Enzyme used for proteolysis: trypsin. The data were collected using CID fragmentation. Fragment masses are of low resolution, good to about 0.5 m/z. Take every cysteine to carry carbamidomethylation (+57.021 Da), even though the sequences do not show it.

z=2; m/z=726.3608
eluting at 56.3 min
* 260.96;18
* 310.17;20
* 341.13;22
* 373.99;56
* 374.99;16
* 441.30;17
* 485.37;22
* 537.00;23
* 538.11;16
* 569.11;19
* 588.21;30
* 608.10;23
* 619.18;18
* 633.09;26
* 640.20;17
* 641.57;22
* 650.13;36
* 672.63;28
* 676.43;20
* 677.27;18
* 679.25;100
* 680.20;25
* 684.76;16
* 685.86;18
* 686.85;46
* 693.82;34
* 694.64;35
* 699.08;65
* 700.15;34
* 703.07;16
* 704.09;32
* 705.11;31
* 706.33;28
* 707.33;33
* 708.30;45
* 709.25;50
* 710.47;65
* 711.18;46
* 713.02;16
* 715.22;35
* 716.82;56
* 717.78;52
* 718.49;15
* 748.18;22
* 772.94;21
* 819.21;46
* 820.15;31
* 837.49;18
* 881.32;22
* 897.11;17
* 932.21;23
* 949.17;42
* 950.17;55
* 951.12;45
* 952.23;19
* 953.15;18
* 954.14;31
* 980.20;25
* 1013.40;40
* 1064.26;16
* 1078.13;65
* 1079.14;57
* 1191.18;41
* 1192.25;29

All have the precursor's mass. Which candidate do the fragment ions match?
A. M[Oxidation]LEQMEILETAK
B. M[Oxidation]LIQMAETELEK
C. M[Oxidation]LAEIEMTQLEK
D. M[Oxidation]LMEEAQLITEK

Option B. The matched b and y ions number 2 for A, 10 for B, 4 for C and 3 for D.

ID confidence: almost certain
Assigned peaks:
619.18  y5
748.18  y6
819.21  y7
950.17  y8
1078.13  y9
1191.18  y10
260.96  b2
373.99  b3
633.09  b5
704.09  b6
932.21  y8-H2O
374.99  b3 13C
820.15  y7 13C
1192.25  y10 13C